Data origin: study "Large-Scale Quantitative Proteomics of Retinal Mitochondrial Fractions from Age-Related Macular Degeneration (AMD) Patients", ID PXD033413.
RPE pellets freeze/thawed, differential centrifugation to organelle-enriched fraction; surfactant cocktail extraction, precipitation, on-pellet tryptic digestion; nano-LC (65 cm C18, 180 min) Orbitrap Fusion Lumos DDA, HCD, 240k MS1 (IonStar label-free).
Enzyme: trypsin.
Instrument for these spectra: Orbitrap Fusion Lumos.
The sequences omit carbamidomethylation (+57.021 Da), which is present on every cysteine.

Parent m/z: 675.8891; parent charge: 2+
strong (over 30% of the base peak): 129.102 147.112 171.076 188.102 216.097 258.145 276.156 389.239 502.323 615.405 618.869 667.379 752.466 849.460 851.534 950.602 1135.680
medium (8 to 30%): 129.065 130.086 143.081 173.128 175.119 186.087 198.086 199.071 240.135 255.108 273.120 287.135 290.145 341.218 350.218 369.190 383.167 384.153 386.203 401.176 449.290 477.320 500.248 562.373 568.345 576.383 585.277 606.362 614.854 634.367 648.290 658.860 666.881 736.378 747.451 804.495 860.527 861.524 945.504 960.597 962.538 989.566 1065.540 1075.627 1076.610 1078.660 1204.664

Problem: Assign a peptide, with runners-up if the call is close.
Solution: NTGQVVHLLLEK
Estimated probability: 0.99

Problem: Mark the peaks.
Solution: y1-H2O+ = 129.102, y1-NH3+ = 130.086, y1+ = 147.112, internal-GQ = 186.087, a2+ = 188.102, b2-H2O+ = 198.086, b2-NH3+ = 199.071, b2+ = 216.097, b3-H2O+ = 255.108, y2-H2O+ = 258.145, b3+ = 273.120, y2+ = 276.156, internal-TGQ = 287.135, internal-VHL = 350.218, b4-H2O+ = 383.167, b4-NH3+ = 384.153, internal-TGQV = 386.203, y3+ = 389.239, b4+ = 401.176, internal-HLLL = 477.320, b5+ = 500.248, y4+ = 502.323, y10++ = 568.345, y5+ = 615.405, y11++ = 618.869, p-H2O++ = 666.881, p-NH3++ = 667.379, b7+ = 736.378, y6+ = 752.466, b8+ = 849.460, y7+ = 851.534, b9-NH3+ = 945.504, y8+ = 950.602, b9+ = 962.538, b10+ = 1075.627, y9+ = 1078.660, y10+ = 1135.680, b11+ = 1204.664

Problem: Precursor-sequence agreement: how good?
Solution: Since the calculated m/z is 675.8906, the error works out to -2.3 ppm.

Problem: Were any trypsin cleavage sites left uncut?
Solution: No missed cleavages.